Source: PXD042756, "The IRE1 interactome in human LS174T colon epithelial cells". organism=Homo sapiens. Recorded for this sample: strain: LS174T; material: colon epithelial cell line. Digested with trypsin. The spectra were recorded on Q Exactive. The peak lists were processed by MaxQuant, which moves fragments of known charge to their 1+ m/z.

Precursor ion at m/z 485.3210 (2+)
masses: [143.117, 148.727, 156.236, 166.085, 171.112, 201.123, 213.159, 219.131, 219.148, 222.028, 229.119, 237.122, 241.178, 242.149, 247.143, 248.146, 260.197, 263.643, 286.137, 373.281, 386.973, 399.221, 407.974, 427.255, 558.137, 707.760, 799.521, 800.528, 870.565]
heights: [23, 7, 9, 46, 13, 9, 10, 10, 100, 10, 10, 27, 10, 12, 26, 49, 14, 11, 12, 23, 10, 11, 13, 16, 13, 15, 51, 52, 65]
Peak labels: y2 260.197 | y3 373.281 | y7 799.521 | y8 870.565 | b2 171.112 | b3 286.137 | b4 399.221 | a2 143.117 | internal DLVV 427.255 | y7+i 800.528
First choice: VADLVVILK, probability 99%
Formula: C46H84N10O12; Error: +0.4 ppm; Explained intensity: 41%; Backbone bonds with an ion: 6 of 8; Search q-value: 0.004; Observed mass: 968.627 Da; Cleavage: one end was not made by the enzyme; Residues whose order the peaks leave open: L8-K9